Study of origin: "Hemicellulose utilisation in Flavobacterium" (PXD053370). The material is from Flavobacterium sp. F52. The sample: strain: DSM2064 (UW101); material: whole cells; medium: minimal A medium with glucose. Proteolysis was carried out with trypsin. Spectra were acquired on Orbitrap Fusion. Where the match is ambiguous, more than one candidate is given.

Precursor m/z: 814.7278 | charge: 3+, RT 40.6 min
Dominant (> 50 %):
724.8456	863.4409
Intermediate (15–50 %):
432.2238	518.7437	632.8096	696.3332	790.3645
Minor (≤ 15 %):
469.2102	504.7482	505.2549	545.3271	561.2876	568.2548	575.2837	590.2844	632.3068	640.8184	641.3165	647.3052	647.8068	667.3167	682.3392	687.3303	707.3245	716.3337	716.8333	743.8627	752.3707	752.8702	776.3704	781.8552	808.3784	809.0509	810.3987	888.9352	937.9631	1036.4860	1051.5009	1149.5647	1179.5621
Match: GDFHHITEVINQGMPVVMFDR
Confidence in the match: confident
Modifications: none
Precursor mass error: -0.2 ppm
Cleavages seen: 11 of 20
Residues whose order the peaks leave open: G1-I6, P15-V16, M18-R21
Fragment assignments:
mz,ion
432.22,y7++
469.21,b8++
518.74,b9++
568.25,y4
575.28,b10++
590.28,y10++
632.31,b11++
632.81,b11++ iso1
647.31,y11++
647.81,y11++ iso1
667.32,y5
687.33,b12-H2O++
696.33,b12++
707.32,b6
716.33,b13-NH3++
716.83,b13-NH3++ iso1
724.85,b13++
781.86,b14-NH3++
790.36,b14++
808.38,b7
809.05,precursor-NH3+++
863.44,y7
937.96,b17++
1036.49,b9
1051.50,y9
1149.56,b10
1179.56,y10